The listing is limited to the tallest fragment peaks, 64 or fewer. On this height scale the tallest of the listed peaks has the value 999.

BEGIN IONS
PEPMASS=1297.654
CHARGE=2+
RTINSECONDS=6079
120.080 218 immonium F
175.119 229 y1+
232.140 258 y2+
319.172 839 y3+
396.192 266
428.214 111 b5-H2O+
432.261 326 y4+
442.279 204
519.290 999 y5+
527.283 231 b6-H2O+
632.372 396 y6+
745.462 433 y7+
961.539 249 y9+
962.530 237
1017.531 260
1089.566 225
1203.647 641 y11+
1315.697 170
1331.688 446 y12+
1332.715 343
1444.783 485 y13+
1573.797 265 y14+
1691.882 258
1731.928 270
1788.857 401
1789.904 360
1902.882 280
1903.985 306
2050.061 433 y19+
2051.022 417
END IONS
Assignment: STGLSVFNGGTELQNQTDLLSLSGR
Confidence: 99%
Alternative assignments: -
Theoretical neutral mass: 2593.2984 Da
Backbone bonds with an ion: 13 of 24
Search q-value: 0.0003
Source protein: Isoleucine--tRNA ligase, cytoplasmic (Iars1, F1LS86)
Protein positions: 1126-1150
Organism: Rattus norvegicus
Observed mass: 2593.293 Da
Order not fixed by the main ion series: S1-V6, F7-T11, N15-Q16, T17-D18

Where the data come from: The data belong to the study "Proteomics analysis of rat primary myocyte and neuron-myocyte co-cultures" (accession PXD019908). Source species: Rattus norvegicus. Experimental condition: material: neonatal cardiomyocyte and sympathetic neuron co-culture cells; treatment: co-culture with sympathetic stellate neurons. Proteolysis: trypsin. Analysis was carried out on Q Exactive.